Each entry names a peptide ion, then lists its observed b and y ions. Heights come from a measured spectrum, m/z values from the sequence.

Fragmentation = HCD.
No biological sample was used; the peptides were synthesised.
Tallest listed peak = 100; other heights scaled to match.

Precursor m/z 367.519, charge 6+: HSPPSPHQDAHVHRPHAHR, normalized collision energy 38
156.5926	8	y(2)++
175.1190	100	y(1)
192.1111	2	y(3)++
210.1055	5	b(4)++
225.0982	99	b(2)
260.6406	12	y(4)++
309.1670	9	y(5)++
312.1779	21	y(2)
322.1510	26	b(3)
382.8762	6	y(9)+++
383.2150	33	y(3)
387.2175	10	y(6)++
455.7470	38	y(7)++
505.2812	33	y(8)++
520.2739	12	y(4)
573.8107	8	y(9)++
609.3292	17	y(10)++
617.3267	80	y(5)
666.8427	7	y(11)++
730.8719	6	y(12)++

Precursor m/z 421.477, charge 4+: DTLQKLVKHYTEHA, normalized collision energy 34
217.0819	47	b(2)
227.1139	86	y(2)
310.6374	9	y(5)++
328.8348	2	y(8)+++
330.1660	3	b(3)
356.1565	21	y(3)
366.5294	5	y(9)+++
379.1668	100	y(6)++
409.2278	7	y(10)+++
409.5679	5	b(10)+++
443.2143	31	y(7)++
451.9140	7	y(11)+++
457.2041	58	y(4)
489.6087	55	y(12)+++
492.7485	41	y(8)++
523.2912	17	y(13)+++
549.2905	48	y(9)++
613.3380	67	y(10)++
613.8482	49	b(10)++
620.2675	70	y(5)
677.3673	18	y(11)++
757.3264	47	y(6)
885.4213	15	y(7)
984.4897	8	y(8)
1097.5739	5	y(9)

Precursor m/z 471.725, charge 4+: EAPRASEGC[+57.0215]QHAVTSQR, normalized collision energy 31
175.1190	14	y(1)
201.0870	4	b(2)
246.1323	2	y(4)++
303.1775	5	y(2)
362.8418	1	y(9)+++
390.2096	22	y(3)
399.7145	21	y(7)++
463.7438	4	y(8)++
491.2572	50	y(4)
529.5866	15	y(14)+++
543.7591	14	y(9)++
561.9375	100	y(15)+++
572.2698	70	y(10)++
585.6166	6	y(16)+++
590.3256	46	y(5)
636.7911	22	y(11)++
661.3628	56	y(6)
680.3071	9	y(12)++
715.8257	5	y(13)++
798.4217	24	y(7)
926.4802	4	y(8)

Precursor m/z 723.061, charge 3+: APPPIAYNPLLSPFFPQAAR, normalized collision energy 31
169.0972	16	b(2)
175.1190	5	y(1)
266.1499	6	b(3)
271.6559	10	y(5)++
345.1901	5	y(6)++
467.2507	49	y(8)++
476.2867	10	b(5)
510.7667	15	y(9)++
542.3045	77	y(5)
547.3239	9	b(6)
689.3729	34	y(6)
710.3872	9	b(7)
824.4301	97	b(8)
836.4413	20	y(7)
933.4941	100	y(8)
1000.0436	8	y(18)++
1020.5261	68	y(9)
1034.5669	29	b(10)
1133.6102	37	y(10)
1147.6510	10	b(11)
1234.6830	10	b(12)

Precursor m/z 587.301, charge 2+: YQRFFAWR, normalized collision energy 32
175.1190	100	y(1)
292.1292	25	b(2)
361.1983	14	y(2)
407.2057	2	b(6)++
432.2354	20	y(3)
441.7403	17	y(6)++
448.2303	20	b(3)
500.2454	9	b(7)++
505.7696	15	y(7)++
579.3038	59	y(4)
595.2987	8	b(4)
726.3722	71	y(5)
742.3671	16	b(5)
813.4042	67	b(6)
999.4835	43	b(7)

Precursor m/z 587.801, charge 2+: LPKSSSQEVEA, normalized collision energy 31
211.1441	6	b(2)
219.0975	15	y(2)
318.1660	4	y(3)
339.2391	5	b(3)
364.7005	5	b(7)++
426.2711	4	b(4)
429.2218	43	b(8)++
478.7560	11	b(9)++
531.2591	6	y(10)++
543.2773	6	b(10)++
600.3351	3	b(6)
728.3937	17	b(7)
857.4363	100	b(8)
956.5048	52	b(9)
964.4582	5	y(9)
1061.5110	5	y(10)
1085.5474	3	b(10)

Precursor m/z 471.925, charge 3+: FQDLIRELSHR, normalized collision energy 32
175.1190	11	y(1)
276.1343	7	b(2)
312.1779	1	y(2)
391.1612	2	b(3)
399.2099	5	y(3)
399.2225	5	y(6)++
455.7645	6	y(7)++
512.3065	28	y(8)++
569.8200	100	y(9)++
617.3293	2	b(5)
633.8493	54	y(10)++
641.3365	3	y(5)
902.4730	1	b(7)

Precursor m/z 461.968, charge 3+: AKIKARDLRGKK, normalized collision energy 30
147.1128	3	y(1)
200.1394	12	b(2)
301.2108	26	y(5)++
313.2234	4	b(3)
436.7749	2	y(7)++
472.2934	8	y(8)++
536.3409	25	y(9)++
592.8829	100	y(10)++
601.4144	3	y(5)
619.3962	10	b(11)++
656.9304	7	y(11)++
783.4835	15	b(7)

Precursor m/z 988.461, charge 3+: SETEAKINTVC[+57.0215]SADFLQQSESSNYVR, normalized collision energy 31
175.1190	24	y(1)
217.0819	17	b(2)
274.1874	16	y(2)
318.1296	6	b(3)
437.2507	14	y(3)
447.1722	6	b(4)
487.7431	3	b(9)++
518.2093	12	b(5)
537.2773	3	b(10)++
551.2936	15	y(4)
617.2926	4	b(11)++
638.3256	26	y(5)
646.3043	11	b(6)
725.3577	52	y(6)
753.8407	10	b(14)++
759.3883	21	b(7)
854.4003	34	y(7)
873.4312	14	b(8)
941.4323	100	y(8)
974.4789	14	b(9)
995.4521	2	y(17)++
1069.4908	69	y(9)
1073.5474	28	b(10)
1163.5288	4	b(21)++
1197.5494	57	y(10)
1233.5780	8	b(11)
1310.6335	25	y(11)
1320.6100	3	b(12)
1391.6471	3	b(13)
1457.7019	10	y(12)
1506.6741	14	b(14)
1572.7289	9	y(13)
1653.7424	4	b(15)
1730.7980	3	y(15)

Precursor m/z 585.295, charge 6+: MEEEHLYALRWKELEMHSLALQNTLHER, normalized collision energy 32
175.1190	21	y(1)
221.1139	18	y(3)++
261.0904	13	b(2)
277.6559	6	y(4)++
304.1616	21	y(2)
328.1797	6	y(5)++
328.6208	4	b(5)++
385.2012	3	y(6)++
390.1329	2	b(3)
441.2205	100	y(3)
449.2305	5	y(7)++
473.5881	6	y(12)+++
505.7725	9	y(8)++
517.2683	7	y(13)+++
541.2911	16	y(9)++
554.3045	54	y(4)
560.2825	2	y(14)+++
597.8331	9	y(10)++
597.9772	2	y(15)+++
640.9914	4	y(16)+++
641.3491	17	y(11)++
653.3207	3	b(15)+++
655.3522	33	y(5)
656.2344	7	b(5)
709.8786	12	y(12)++
742.6872	2	b(17)+++
769.3951	40	y(6)
771.6979	5	b(18)+++
775.3988	4	y(13)++
809.3926	3	b(19)+++
833.0716	13	b(20)+++
835.4445	2	y(20)+++
870.7663	3	b(21)+++
896.4622	4	y(15)++
897.4537	18	y(7)
913.4780	5	y(22)+++
914.9562	4	b(14)++
1010.5378	7	y(8)
1081.5748	7	y(9)
1281.6909	3	y(11)

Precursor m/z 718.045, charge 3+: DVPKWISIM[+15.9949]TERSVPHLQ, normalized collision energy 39
147.0764	100	y(1)
215.1026	23	b(2)
260.1605	78	y(2)
312.1554	2	b(3)
397.2194	28	y(3)
418.7405	3	y(7)++
483.2618	6	y(8)++
494.2722	97	y(4)
533.7856	3	y(9)++
593.3406	7	y(5)
626.3297	14	b(5)
663.8453	5	y(11)++
680.3726	4	y(6)
707.3614	14	y(12)++
739.4138	11	b(6)
763.9034	11	y(13)++
780.3979	10	b(13)++
826.4457	13	b(7)
829.9322	5	b(14)++
836.4737	10	y(7)
856.9431	11	y(14)++
965.5163	8	y(8)
969.5169	18	y(16)++
1003.5300	6	b(17)++
1066.5640	17	y(9)
1213.5994	7	y(10)
1326.6835	3	y(11)
1413.7155	12	y(12)

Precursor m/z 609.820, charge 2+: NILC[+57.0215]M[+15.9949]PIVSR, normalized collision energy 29
175.1190	6	y(1)
228.1343	81	b(2)
262.1510	18	y(2)
286.1818	1	y(5)++
341.2183	25	b(3)
359.6995	4	y(6)++
361.2194	11	y(3)
439.7148	21	y(7)++
474.3035	2	y(4)
496.2568	24	y(8)++
501.2490	11	b(4)
552.7988	1	y(9)++
571.3562	92	y(5)
648.2844	1	b(5)
718.3916	47	y(6)
878.4222	80	y(7)
991.5063	100	y(8)

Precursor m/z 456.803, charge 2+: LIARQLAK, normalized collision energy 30
147.1128	49	y(1)
218.1499	27	y(2)
227.1754	18	b(2)
291.6897	8	b(5)++
298.2125	1	b(3)
331.2340	3	y(3)
343.7190	10	y(6)++
348.2318	6	b(6)++
383.7503	1	b(7)++
400.2610	26	y(7)++
454.3136	6	b(4)
459.2926	3	y(4)
582.3722	26	b(5)
615.3937	6	y(5)
686.4308	100	y(6)
695.4563	45	b(6)
766.4934	77	b(7)
799.5148	22	y(7)